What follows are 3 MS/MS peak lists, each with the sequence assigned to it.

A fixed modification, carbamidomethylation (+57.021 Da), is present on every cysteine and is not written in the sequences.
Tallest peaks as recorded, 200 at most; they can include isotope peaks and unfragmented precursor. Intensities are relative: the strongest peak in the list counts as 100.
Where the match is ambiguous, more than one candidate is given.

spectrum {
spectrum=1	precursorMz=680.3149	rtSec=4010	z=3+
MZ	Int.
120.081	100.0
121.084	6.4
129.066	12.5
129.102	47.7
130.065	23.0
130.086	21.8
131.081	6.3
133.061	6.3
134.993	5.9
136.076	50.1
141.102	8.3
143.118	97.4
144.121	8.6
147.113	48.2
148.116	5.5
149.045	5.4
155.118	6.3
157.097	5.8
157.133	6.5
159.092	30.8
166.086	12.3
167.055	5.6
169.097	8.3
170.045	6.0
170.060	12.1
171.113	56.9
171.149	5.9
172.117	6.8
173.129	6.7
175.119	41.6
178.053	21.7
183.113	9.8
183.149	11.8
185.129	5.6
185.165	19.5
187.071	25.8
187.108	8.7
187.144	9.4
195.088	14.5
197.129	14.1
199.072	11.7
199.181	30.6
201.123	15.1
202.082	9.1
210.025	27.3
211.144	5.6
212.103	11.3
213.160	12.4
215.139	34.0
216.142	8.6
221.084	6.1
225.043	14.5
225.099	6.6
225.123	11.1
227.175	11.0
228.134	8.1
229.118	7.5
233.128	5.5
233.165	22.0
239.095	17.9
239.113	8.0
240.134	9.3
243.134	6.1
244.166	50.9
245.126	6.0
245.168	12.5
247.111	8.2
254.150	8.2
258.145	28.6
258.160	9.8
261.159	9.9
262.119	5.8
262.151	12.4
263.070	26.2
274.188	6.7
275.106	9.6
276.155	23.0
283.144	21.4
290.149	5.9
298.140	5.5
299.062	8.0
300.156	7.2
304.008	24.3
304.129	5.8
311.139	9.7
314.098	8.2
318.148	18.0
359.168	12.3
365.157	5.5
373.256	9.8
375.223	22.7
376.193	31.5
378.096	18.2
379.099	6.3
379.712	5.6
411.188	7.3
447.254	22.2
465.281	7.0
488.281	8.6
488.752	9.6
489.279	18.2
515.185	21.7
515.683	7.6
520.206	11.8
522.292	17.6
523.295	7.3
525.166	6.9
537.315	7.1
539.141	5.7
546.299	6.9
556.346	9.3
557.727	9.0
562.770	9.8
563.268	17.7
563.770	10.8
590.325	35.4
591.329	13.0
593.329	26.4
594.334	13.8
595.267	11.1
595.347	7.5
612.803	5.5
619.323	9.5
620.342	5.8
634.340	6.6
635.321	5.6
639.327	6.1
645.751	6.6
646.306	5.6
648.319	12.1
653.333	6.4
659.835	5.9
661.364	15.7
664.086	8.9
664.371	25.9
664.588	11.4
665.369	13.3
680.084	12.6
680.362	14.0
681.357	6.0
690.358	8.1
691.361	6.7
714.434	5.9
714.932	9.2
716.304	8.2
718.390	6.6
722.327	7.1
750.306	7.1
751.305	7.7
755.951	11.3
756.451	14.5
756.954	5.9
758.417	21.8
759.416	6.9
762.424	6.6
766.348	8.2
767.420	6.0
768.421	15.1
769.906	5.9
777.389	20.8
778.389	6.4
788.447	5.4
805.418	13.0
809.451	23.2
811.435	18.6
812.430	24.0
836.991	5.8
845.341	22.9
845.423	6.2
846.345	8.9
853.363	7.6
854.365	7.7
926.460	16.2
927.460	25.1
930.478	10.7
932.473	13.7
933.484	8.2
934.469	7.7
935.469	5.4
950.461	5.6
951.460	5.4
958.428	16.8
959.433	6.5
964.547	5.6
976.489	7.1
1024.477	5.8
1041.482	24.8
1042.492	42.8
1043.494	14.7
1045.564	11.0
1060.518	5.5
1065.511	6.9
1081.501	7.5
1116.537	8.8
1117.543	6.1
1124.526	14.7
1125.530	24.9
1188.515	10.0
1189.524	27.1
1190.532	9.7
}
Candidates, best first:
- GHYTEGAELM(ox)ESVMDVVR	90%
Molecular formula: C85H135N23O31S2
Intensity explained: 9%
Protein's organism: Homo sapiens
Measured neutral mass: 2037.923 Da
Peak assignments:
175.119,y1
274.188,y2
373.256,y3
488.281,y4
619.323,y5
718.390,y6
805.418,y7
934.469,y8
1081.501,y9
195.088,b2
716.304,b7
845.341,b8
958.428,b9
136.076,imm. Y
846.345,b8 isotope
935.469,y8 isotope
959.433,b9 isotope
Likely interfering peptide: AVM(ox)DDFAAFVEK (2+, m/z 679.82): y1 147.113, b2 171.113, y2 276.155, b3 318.148, y3 375.223, y4 522.292, y5 593.329, y6 664.371, y7 811.435, y8 926.460, y9 1041.482

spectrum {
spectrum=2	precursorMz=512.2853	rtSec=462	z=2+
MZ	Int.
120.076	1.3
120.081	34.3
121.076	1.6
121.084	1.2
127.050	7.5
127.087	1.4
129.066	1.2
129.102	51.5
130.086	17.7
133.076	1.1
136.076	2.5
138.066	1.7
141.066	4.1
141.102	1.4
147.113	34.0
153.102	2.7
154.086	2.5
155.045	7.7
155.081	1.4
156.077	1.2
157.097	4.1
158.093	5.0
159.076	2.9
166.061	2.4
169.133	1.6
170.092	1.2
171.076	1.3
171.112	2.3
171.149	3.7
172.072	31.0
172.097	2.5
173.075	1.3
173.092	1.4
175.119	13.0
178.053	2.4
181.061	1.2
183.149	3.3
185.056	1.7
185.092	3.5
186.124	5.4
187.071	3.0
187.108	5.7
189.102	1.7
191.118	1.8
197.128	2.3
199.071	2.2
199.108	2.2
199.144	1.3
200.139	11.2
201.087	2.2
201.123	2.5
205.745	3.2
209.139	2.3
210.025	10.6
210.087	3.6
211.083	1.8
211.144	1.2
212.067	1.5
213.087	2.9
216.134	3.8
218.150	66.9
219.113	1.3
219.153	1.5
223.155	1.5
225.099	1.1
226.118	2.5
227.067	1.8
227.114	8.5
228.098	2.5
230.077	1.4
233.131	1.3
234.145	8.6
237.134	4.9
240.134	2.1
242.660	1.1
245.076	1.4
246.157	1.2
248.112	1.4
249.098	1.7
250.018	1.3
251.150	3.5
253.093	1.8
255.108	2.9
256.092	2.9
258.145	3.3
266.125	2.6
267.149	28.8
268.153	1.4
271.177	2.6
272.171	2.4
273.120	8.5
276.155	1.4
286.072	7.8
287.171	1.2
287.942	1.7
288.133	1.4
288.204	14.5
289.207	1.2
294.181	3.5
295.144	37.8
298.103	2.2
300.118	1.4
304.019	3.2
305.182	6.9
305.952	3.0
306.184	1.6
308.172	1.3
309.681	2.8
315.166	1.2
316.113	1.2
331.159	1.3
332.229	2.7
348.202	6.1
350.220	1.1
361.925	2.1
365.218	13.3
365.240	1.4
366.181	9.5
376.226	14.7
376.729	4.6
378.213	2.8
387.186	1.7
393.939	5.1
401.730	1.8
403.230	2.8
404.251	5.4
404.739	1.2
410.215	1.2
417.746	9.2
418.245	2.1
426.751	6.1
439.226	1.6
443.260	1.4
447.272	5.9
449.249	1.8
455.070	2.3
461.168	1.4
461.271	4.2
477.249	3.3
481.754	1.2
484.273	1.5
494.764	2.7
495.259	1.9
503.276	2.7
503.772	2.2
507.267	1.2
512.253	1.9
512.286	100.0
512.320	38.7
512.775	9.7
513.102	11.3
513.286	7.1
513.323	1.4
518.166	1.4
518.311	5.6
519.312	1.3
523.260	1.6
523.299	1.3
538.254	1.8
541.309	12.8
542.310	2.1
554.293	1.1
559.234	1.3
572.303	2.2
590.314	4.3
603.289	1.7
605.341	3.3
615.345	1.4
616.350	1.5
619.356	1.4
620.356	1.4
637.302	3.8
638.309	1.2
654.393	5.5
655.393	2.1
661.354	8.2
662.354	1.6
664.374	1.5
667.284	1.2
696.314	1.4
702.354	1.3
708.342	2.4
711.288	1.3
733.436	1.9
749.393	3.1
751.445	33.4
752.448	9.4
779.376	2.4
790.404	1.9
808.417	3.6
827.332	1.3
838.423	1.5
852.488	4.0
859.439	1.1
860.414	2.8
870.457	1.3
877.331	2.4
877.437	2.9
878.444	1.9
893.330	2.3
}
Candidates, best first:
- GNTPLHVASK	99%
Molecular formula: C44H74N14O14
Intensity explained: 41%
Protein's organism: Homo sapiens
Measured neutral mass: 1022.556 Da
Peak assignments:
147.113,y1
234.145,y2
305.182,y3
404.251,y4
541.309,y5
654.393,y6
751.445,y7
376.226,y7^2
852.488,y8
426.751,y8^2
172.072,b2
273.120,b3
439.226,b9^2
129.102,y1-H2O
130.086,y1-NH3
216.134,y2-H2O
287.171,y3-H2O
523.299,y5-H2O
733.436,y7-H2O
417.746,y8-H2O^2
155.045,b2-NH3
255.108,b3-H2O
256.092,b3-NH3
603.289,b6-NH3
702.354,b7-NH3
859.439,b9-H2O
503.276,prec-H2O^2
503.772,prec-NH3^2
512.286,prec^2
240.134,int. VAS-H2O
258.145,int. VAS
308.172,int. HVA
348.202,int. PLH
350.220,int. LHV
447.272,int. PLHV
449.249,int. TPLH
518.311,int. PLHVA
605.341,int. PLHVAS
173.075,b2 isotope
306.184,y3 isotope
376.729,y7^2 isotope
418.245,y8-H2O^2 isotope
519.312,int. PLHVA isotope
542.310,y5 isotope
655.393,y6 isotope
752.448,y7 isotope
Likely interfering peptide: EDAANNYAR (2+, m/z 512.23): y1 175.119, b2 245.076, y2 246.157, b3 316.113, y4 523.260, y5 637.302, y6 708.342, y7 779.376

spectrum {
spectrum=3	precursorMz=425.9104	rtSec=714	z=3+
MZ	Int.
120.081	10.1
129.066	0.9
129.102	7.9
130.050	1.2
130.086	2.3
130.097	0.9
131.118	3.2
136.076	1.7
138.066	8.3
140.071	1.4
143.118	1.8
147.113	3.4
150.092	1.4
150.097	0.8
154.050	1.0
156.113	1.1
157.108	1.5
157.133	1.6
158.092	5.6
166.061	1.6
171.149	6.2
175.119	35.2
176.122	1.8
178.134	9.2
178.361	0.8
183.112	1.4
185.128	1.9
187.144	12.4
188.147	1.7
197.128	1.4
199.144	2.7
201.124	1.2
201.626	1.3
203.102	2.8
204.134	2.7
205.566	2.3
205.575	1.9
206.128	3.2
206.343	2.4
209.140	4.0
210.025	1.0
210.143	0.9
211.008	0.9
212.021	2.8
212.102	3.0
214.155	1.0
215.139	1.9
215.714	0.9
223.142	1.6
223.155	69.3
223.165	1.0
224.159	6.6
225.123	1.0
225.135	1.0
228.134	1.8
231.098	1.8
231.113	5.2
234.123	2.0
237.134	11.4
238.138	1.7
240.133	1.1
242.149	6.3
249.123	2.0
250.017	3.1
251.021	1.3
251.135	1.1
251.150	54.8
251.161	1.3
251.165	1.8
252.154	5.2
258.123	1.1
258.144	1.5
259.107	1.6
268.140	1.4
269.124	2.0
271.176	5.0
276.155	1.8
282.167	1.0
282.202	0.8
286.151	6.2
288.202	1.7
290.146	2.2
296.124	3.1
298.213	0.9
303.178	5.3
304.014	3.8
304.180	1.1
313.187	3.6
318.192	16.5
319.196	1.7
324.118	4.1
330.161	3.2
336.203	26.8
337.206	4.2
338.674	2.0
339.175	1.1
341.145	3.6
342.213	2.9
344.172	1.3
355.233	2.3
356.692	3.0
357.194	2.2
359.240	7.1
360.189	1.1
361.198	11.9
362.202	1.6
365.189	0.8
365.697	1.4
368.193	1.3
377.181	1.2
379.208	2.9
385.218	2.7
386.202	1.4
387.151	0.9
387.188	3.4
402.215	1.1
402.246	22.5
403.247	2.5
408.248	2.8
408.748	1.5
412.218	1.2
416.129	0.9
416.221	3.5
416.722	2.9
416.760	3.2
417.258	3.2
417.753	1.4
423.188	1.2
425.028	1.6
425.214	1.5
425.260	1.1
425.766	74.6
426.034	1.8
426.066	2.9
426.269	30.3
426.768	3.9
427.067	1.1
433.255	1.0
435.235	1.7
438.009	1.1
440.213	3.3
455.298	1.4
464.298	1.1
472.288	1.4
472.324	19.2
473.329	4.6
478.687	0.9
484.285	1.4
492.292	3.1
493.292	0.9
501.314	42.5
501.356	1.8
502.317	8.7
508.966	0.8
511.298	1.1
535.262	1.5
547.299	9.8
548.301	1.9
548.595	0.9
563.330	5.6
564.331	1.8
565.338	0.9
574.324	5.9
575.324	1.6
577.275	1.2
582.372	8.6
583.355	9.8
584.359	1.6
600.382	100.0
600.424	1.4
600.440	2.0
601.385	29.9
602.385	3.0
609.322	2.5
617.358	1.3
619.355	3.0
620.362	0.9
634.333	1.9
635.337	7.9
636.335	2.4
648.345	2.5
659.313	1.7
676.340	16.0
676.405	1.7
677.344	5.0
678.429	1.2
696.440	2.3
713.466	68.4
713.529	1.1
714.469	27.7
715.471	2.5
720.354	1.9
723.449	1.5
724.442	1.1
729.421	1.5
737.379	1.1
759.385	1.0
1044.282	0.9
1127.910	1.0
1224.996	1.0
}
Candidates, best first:
- HVVPNEVVVQR	99%
Molecular formula: C56H94N18O16
Intensity explained: 40%
Measured neutral mass: 1274.709 Da
Peak assignments:
175.119,y1
303.178,y2
402.246,y3
201.626,y3^2
501.314,y4
251.161,y4^2
600.382,y5
729.421,y6
237.134,b2
336.203,b3
433.255,b4
547.299,b5
676.340,b6
338.674,b6^2
157.108,y1-H2O
158.092,y1-NH3
286.151,y2-NH3
385.218,y3-NH3
484.285,y4-NH3
583.355,y5-NH3
511.298,y9-H2O^2
318.192,b3-H2O
659.313,b6-NH3
330.161,b6-NH3^2
209.140,a2
648.345,a6
171.149,int. VV-CO
197.128,int. VP
199.144,int. VV
212.102,int. PN
228.134,int. VQ
298.213,int. VVV
341.145,int. PNE
426.269,int. VVVQ
440.213,int. VPNE
176.122,y1 isotope
210.143,a2 isotope
238.138,b2 isotope
304.180,y2 isotope
319.196,b3-H2O isotope
337.206,b3 isotope
339.175,b6^2 isotope
403.247,y3 isotope
502.317,y4 isotope
548.301,b5 isotope
584.359,y5-NH3 isotope
601.385,y5 isotope
602.385,y5 2nd isotope
677.344,b6 isotope

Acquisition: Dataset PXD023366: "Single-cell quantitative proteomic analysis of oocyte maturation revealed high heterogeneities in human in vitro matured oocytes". The sample under study is from Homo sapiens. The digestion used trypsin. Recorded with HCD fragmentation (instrument: Q Exactive HF).